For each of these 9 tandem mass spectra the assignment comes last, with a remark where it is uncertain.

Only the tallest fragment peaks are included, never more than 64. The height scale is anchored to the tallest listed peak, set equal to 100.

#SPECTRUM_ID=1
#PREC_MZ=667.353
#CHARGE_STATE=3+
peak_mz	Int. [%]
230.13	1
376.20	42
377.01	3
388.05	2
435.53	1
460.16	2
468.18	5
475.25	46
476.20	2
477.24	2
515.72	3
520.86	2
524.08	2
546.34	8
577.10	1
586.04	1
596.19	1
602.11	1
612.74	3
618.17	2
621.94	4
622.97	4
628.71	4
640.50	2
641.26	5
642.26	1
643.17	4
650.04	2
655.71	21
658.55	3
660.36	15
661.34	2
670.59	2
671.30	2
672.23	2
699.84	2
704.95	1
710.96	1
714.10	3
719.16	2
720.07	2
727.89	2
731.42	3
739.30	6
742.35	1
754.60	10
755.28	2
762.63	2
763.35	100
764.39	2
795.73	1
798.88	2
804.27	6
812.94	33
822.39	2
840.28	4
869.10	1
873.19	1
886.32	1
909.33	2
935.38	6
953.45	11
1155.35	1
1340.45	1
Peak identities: 376.20 is y1, 475.25 is y2, 546.34 is y3, 660.36 is y4, 731.42 is y5, 739.30 is b4, 840.28 is b5, 953.45 is b6, 763.35 is b12++, 812.94 is b13++, 641.26 is b4-H3PO4, 742.35 is b5-H3PO4, 822.39 is b5-H2O, 935.38 is b6-H2O, 621.94 is b10-H3PO4++, 754.60 is b12-H2O++, 377.01 is y1 iso1, 476.20 is y2 iso1, 642.26 is b4-H3PO4 iso1, 661.34 is y4 iso1
Sequence: [TMT6plex]-TQT[Phospho]VTISDNANAVK[TMT6plex] [0.55]; alternatively [TMT6plex]-T[Phospho]QTVTISDNANAVK[TMT6plex] [0.40]
Protein's organism: Homo sapiens

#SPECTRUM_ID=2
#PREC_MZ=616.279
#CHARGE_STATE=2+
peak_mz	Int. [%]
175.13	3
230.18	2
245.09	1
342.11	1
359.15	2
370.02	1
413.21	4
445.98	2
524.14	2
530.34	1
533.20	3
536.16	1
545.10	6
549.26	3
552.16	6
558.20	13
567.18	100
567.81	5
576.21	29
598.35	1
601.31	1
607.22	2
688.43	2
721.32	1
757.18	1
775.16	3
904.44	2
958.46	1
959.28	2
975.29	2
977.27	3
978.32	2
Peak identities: 175.13 is y1, 359.15 is y3, 445.98 is y4, 533.20 is y5, 413.21 is b3-H3PO4, 601.31 is b5-H3PO4, 688.43 is b6-H3PO4, 775.16 is b7-H3PO4, 959.28 is b9-H3PO4, 567.18 is prec-H3PO4++, 607.22 is prec-H2O++
Sequence: [TMT6plex]-GGS[Phospho]TSSSPSR [0.95]
Elemental formula: C42[13C]4H80N14[15N]O22P; Calculated mass: 1230.5445 Da; Protein's organism: Homo sapiens; Residues whose order the peaks leave open: G1-S5, P8-S9

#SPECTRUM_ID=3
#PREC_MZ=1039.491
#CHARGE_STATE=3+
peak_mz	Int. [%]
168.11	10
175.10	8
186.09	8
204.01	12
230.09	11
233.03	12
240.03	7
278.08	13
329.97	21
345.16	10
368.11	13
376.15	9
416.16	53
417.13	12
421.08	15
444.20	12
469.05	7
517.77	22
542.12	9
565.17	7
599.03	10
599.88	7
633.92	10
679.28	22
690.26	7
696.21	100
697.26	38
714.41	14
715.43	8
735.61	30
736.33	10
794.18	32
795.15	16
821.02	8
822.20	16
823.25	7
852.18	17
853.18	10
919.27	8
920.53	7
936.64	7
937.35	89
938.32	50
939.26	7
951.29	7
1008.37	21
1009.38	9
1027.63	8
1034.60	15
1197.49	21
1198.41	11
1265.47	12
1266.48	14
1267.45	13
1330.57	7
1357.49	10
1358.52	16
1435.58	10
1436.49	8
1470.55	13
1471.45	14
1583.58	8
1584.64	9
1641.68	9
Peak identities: 175.10 is y1, 416.16 is y4, 794.18 is y8, 345.16 is b1, 444.20 is b2, 822.20 is b6, 937.35 is b7, 517.77 is b8++, 1197.49 is b9, 1357.49 is b10, 1470.55 is b11, 1583.58 is b12, 821.02 is b13++, 1471.45 is b27++, 565.17 is y5-H2O, 542.12 is y6-H3PO4, 696.21 is y8-H3PO4, 1008.37 is y12-H3PO4, 690.26 is y15-H3PO4++, 1435.58 is y16-H3PO4, 919.27 is b7-H2O, 679.28 is y7-H2O or b10++, 1034.60 is b17++ or b8, 1265.47 is y24++ or y14-H3PO4, 417.13 is y4 iso1, 795.15 is y8 iso1, 823.25 is b6 iso1, 938.32 is b7 iso1, 1009.38 is y12-H3PO4 iso1, 1198.41 is b9 iso1, 1436.49 is y16-H3PO4 iso1, 1584.64 is b12 iso1
Sequence: [TMT6plex]-DVSGFSDPYC[Carbamidomethyl]LLGIEQGVGVPGGS[Phospho]PGSR [0.98]
Elemental formula: C129[13C]4H208N34[15N]O47PS; Calculated mass: 3115.4525 Da; Protein's organism: Homo sapiens; Residues whose order the peaks leave open: S3-S6, I14-V20, P21-S24, P25-S27

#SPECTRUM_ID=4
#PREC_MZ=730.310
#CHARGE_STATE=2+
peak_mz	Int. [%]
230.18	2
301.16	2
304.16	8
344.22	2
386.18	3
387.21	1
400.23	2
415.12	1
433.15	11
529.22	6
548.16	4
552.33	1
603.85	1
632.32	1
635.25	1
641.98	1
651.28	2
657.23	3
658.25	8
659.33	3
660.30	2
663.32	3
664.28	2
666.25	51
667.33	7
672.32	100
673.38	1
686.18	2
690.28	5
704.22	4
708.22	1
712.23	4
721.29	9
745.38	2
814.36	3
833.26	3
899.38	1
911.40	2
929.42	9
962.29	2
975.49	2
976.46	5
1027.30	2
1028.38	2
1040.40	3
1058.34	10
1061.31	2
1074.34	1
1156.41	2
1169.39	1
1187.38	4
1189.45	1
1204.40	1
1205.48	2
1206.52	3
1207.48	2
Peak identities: 304.16 is y2, 433.15 is y3, 548.16 is y4, 301.16 is b1, 529.22 is b3, 658.25 is b4, 745.38 is b5, 1027.30 is b7, 1156.41 is b8, 704.22 is y6-H3PO4, 833.26 is y7-H3PO4, 962.29 is y8-H3PO4, 1061.31 is y9-H3PO4, 814.36 is b6-H3PO4, 929.42 is b7-H3PO4, 1058.34 is b8-H3PO4, 1187.38 is b9-H3PO4, 721.29 is prec-H2O++, 659.33 is b4 iso1, 1028.38 is b7 iso1
Sequence: [TMT6plex]-AVEESS[Phospho]DEER [0.55]; alternatively [TMT6plex]-AVEES[Phospho]SDEER [0.45]
Protein's organism: Homo sapiens

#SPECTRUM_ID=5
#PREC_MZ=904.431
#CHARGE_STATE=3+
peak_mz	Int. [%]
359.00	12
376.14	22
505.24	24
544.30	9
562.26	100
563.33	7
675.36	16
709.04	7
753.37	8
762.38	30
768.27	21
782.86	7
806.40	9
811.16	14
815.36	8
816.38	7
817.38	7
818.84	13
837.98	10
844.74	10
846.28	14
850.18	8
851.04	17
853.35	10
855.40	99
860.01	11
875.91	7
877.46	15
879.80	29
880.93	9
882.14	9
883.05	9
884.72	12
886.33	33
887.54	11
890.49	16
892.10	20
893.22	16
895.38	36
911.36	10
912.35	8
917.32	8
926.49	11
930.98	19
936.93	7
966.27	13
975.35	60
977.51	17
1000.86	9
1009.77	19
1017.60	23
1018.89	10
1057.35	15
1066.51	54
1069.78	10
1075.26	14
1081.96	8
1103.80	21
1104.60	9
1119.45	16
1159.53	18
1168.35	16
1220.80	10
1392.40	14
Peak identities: 376.14 is y1, 505.24 is y2, 562.26 is y3, 675.36 is y4, 762.38 is y5, 890.49 is y7, 977.51 is y8, 817.38 is y15++, 1392.40 is b11, 782.86 is b13++, 911.36 is b16++, 975.35 is b18++, 1018.89 is b19++, 544.30 is y3-H2O, 768.27 is b6-H3PO4, 818.84 is b15-H3PO4++, 930.98 is b17-H2O++, 926.49 is b18-H3PO4++, 1066.51 is b20-H2O++, 1119.45 is b22-H3PO4++, 1159.53 is b22-H2O++, 563.33 is y3 iso1
Sequence: [TMT6plex]-EGPGS[Phospho]EPDSQVDGGLSGASLGEK[TMT6plex] [0.80]; alternatively [TMT6plex]-EGPGSEPDS[Phospho]QVDGGLSGASLGEK[TMT6plex] [0.15]
Protein's organism: Homo sapiens

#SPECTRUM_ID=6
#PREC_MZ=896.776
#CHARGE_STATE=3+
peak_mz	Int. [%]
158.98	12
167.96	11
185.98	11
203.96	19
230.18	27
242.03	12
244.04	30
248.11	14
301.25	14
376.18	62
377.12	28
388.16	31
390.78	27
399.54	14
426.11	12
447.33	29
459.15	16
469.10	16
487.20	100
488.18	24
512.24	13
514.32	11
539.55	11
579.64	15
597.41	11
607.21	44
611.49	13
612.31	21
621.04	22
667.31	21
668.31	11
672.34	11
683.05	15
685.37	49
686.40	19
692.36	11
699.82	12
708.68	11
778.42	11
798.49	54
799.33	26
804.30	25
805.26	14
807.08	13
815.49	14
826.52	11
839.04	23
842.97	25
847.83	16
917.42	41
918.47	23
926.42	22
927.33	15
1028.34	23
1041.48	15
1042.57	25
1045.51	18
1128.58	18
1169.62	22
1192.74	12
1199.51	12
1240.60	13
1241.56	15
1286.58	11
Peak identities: 376.18 is y1, 447.33 is y2, 607.21 is y3, 301.25 is b1, 388.16 is b2, 487.20 is b3, 685.37 is b5, 798.49 is b6, 926.42 is b7, 1169.62 is b9, 1240.60 is b10, 621.04 is b10++, 699.82 is b12++, 804.30 is y5-H3PO4, 917.42 is y6-H3PO4, 1045.51 is y7-H3PO4, 667.31 is b5-H2O, 459.15 is a3 or y6-H3PO4++, 1041.48 is b8 or b17++, 488.18 is b3 iso1, 668.31 is b5-H2O iso1, 686.40 is b5 iso1, 799.33 is b6 iso1, 805.26 is y5-H3PO4 iso1, 918.47 is y6-H3PO4 iso1, 927.33 is b7 iso1
Sequence: [TMT6plex]-ASVPTIQDQASAM[Oxidation]QLS[Phospho]QC[Carbamidomethyl]AK[TMT6plex] [0.99]
Elemental formula: C103[13C]8H189N28[15N]2O40PS2; Calculated mass: 2687.3065 Da; Protein's organism: Homo sapiens; Residues whose order the peaks leave open: P4-T5, D8-Q9, S11-A12, M13-Q17

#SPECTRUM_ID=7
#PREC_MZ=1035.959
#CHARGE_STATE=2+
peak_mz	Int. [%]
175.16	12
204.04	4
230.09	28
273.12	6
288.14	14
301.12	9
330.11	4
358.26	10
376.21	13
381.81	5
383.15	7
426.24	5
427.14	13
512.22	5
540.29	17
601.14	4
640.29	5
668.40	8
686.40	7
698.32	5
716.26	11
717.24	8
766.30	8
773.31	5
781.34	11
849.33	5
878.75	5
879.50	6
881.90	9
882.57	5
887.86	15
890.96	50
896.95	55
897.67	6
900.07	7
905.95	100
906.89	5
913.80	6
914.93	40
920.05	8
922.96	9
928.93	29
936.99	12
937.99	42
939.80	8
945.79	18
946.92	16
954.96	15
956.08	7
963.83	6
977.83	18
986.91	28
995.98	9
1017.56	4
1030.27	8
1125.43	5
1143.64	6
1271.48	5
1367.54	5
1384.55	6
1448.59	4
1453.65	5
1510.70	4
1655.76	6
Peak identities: 175.16 is y1, 288.14 is y2, 301.12 is b1, 358.26 is b2, 879.50 is b6, 686.40 is y7-H3PO4, 773.31 is y8-H3PO4, 1448.59 is y14-H3PO4, 427.14 is b3-H3PO4, 540.29 is b4-H3PO4, 668.40 is b5-H3PO4, 781.34 is b6-H3PO4, 273.12 is a1, 330.11 is a2, 986.91 is prec-H3PO4++
Sequence: [TMT6plex]-AGS[Phospho]LQLSSM[Oxidation]SAGNSS[Phospho]LR [0.60]; alternatively [TMT6plex]-AGS[Phospho]LQLSSM[Oxidation]SAGNS[Phospho]SLR [0.25]; alternatively [TMT6plex]-AGS[Phospho]LQLSSM[Oxidation]S[Phospho]AGNSSLR [0.05]
Protein's organism: Homo sapiens

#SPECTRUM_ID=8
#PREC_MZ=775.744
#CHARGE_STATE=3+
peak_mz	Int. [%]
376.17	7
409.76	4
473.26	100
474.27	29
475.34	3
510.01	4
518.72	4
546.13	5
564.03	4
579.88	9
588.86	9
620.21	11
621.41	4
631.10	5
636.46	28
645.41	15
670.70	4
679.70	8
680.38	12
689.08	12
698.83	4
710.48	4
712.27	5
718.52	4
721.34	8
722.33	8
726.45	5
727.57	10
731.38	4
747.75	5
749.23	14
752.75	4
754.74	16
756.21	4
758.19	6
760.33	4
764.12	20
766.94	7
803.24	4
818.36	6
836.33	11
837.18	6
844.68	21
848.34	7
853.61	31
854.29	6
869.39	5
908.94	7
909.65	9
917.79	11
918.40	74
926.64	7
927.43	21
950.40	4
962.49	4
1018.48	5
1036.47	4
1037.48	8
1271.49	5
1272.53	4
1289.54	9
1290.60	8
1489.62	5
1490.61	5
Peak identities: 376.17 is y1, 473.26 is y2, 721.34 is y4, 836.33 is y5, 1036.47 is y7, 518.72 is y7++, 848.34 is b6, 588.86 is b9++, 1289.54 is b10, 645.41 is b10++, 689.08 is b11++, 1489.62 is b12, 853.61 is b14++, 927.43 is b15++, 818.36 is y5-H2O, 1018.48 is y7-H2O, 579.88 is b9-H2O++, 636.46 is b10-H2O++, 679.70 is b11-H2O++, 918.40 is b15-H2O++, 620.21 is y3 or a4, 474.27 is y2 iso1, 837.18 is y5 iso1, 1290.60 is b10 iso1, 1490.61 is b12 iso1
Sequence: [TMT6plex]-GPS[Phospho]PSLLNTISLDTM[Oxidation]PK[TMT6plex] [0.75]; alternatively [TMT6plex]-GPSPS[Phospho]LLNTISLDTM[Oxidation]PK[TMT6plex] [0.25]
Protein's organism: Homo sapiens

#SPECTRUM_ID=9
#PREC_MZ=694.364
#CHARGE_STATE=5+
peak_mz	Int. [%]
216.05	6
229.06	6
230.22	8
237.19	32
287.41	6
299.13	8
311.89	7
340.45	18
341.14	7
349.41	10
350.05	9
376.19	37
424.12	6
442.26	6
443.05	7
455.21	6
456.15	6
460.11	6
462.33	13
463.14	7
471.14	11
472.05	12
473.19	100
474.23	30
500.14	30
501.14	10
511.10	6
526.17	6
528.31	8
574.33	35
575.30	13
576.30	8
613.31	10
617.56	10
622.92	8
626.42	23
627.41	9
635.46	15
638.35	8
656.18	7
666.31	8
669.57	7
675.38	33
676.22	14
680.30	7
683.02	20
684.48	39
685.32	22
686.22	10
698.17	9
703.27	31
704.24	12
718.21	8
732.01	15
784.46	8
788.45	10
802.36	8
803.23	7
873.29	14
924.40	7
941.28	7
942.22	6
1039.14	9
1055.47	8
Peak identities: no ion series assigned
Sequence: not identified

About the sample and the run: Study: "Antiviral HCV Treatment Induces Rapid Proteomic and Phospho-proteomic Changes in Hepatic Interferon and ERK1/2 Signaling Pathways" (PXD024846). Species sampled: Homo sapiens. Tandem mass spectra were obtained on Orbitrap Fusion. MS2 resolution: low (0.5 m/z tolerance).